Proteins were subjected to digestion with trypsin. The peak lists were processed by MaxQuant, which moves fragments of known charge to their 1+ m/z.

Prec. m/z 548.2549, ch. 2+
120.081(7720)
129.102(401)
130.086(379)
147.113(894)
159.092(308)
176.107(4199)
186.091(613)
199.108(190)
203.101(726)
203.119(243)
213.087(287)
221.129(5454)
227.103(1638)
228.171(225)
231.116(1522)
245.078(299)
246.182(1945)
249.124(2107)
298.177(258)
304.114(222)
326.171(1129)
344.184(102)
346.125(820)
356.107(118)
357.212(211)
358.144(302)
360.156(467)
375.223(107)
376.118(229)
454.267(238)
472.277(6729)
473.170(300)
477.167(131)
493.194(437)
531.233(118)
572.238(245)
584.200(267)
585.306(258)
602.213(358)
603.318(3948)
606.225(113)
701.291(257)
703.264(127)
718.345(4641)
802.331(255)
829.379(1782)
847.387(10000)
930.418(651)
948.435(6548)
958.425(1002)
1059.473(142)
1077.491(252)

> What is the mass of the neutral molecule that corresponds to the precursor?
1094.495 Da, obtained as 2 × (m/z − 1.00728).

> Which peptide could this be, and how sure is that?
{"FTEDMPEVK": "99%"}

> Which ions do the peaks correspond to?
[(120.081, "F immonium"), (129.102, "y1-18"), (130.086, "y1-17"), (147.113, "y1"), (199.108, "int(PE-28)"), (221.129, "a2"), (227.103, "int(PE)"), (228.171, "y2-18"), (231.116, "b2-18"), (245.078, "int(ED)"), (246.182, "y2"), (249.124, "b2"), (326.171, "int(PEV)"), (346.125, "int(TED)"), (357.212, "y3-18"), (358.144, "int(MPE)"), (360.156, "b3-18"), (375.223, "y3"), (376.118, "int(EDM)"), (454.267, "y4-18"), (472.277, "y4"), (473.170, "int(EDMP)"), (477.167, "int(TEDM)"), (493.194, "b4"), (585.306, "y5-18"), (603.318, "y5"), (606.225, "b5-18"), (718.345, "y6"), (829.379, "y7-18"), (847.387, "y7"), (930.418, "y8-18"), (948.435, "y8")]

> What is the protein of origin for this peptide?
Protein lap4 isoform X1 (LOC113496801, A0A7E5VUW9, Trichoplusia ni), residues 483 to 491.

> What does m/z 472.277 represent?
The peak at m/z 472.277 comes from y4, that is, the last 4 residues (PEVK), charge 1+.

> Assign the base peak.
You are looking at y7 at m/z 847.387, which corresponds to the last 7 residues (EDMPEVK), charge 1+.